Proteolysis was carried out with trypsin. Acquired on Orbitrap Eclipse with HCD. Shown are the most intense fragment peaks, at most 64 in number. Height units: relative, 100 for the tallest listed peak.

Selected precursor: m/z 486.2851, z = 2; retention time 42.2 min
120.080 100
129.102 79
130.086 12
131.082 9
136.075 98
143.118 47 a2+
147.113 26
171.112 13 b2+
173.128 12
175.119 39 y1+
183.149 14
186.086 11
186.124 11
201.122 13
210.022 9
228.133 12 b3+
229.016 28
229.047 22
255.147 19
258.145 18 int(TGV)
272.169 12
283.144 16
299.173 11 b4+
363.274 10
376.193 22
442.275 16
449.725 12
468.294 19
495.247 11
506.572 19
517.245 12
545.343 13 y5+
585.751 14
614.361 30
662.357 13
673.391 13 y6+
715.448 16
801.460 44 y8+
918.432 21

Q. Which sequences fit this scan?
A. GLGAQTGVLR
Probability correct: 99%

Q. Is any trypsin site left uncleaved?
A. There are none.

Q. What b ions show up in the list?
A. b2, b3 and b4.

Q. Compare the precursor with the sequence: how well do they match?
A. That is an error of -0.3 ppm, since the calculated m/z is 486.2853.

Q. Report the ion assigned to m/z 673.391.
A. The identity of the m/z 673.391 peak is y6+: the last 6 residues (QTGVLR), charge 1+.